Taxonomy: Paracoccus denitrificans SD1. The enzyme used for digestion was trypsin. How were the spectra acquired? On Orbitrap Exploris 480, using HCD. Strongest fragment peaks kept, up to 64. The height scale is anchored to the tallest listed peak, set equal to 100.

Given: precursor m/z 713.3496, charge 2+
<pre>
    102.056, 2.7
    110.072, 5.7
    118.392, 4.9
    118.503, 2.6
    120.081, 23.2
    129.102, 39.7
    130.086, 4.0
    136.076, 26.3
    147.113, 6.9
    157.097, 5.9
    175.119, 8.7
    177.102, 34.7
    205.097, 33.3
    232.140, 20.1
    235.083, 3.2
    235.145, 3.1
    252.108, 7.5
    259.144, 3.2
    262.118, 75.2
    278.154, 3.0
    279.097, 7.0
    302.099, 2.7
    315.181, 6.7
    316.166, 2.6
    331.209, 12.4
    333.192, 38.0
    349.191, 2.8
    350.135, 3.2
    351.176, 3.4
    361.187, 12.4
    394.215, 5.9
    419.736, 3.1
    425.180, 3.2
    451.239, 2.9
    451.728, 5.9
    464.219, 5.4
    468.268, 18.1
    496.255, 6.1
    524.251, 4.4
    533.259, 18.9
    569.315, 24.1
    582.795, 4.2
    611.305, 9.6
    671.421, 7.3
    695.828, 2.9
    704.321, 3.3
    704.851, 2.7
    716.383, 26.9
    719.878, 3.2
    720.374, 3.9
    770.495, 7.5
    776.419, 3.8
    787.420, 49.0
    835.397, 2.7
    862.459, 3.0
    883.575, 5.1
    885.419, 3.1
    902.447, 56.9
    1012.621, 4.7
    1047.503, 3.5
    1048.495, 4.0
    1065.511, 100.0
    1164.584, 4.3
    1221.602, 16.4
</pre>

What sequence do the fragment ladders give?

Precursor record: m/z 713.3496 | charge 2+ | neutral mass 1424.685 Da.

From a start of water plus a proton (19.018), the y ions read from the C-terminal end:
y1 175.119: +156.101 = R
y2 232.140: +57.021 = G
y3 331.209: +99.069 = V
y4 468.268: +137.059 = H
y5 569.315: +101.047 = T
y6 716.383: +147.068 = F
y7 787.420: +71.037 = A
y8 902.447: +115.027 = D
y9 1065.511: +163.064 = Y
y10 1164.584: +99.073 = V
y11 1221.602: +57.018 = G
Step from the last y ion to MH+: 204.09 = a gap that fits F + G (order open)

b-ion ladder, read starting at the N-terminus, from a single proton (1.007):
b2 205.097: +204.090 = a gap that fits F + G (order open)
b3 262.118: +57.021 = G
b4 361.187: +99.069 = V
b5 524.251: +163.064 = Y

Partial sequence: <gap 204.090>GVYDAFTHVGR.

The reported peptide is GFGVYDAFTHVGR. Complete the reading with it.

GF accounts for the 204.090 gap (calc. 204.090).
Whole peptide: calculated 1424.684 Da, measured 1424.685.

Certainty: near certain
Peak annotations: y1 = 175.119 | y2 = 232.140 | y3 = 331.209 | y4 = 468.268 | y5 = 569.315 | y6 = 716.383 | y7 = 787.420 | y7^2+ = 394.215 | y8 = 902.447 | y8^2+ = 451.728 | y9 = 1065.511 | y9^2+ = 533.259 | y10 = 1164.584 | y10^2+ = 582.795 | y11 = 1221.602 | y11^2+ = 611.305 | b2 = 205.097 | b3 = 262.118 | b4 = 361.187 | b5 = 524.251 | y4-17 = 451.239 | y8-17 = 885.419 | y9-18 = 1047.503 | a2 = 177.102 | a4 = 333.192 | a5 = 496.255 | internal GV-28 = 129.102 | internal GV = 157.097 | internal YD = 279.097 | internal YDA = 350.135 | imm(H) = 110.072 | imm(F) = 120.081 | imm(Y) = 136.076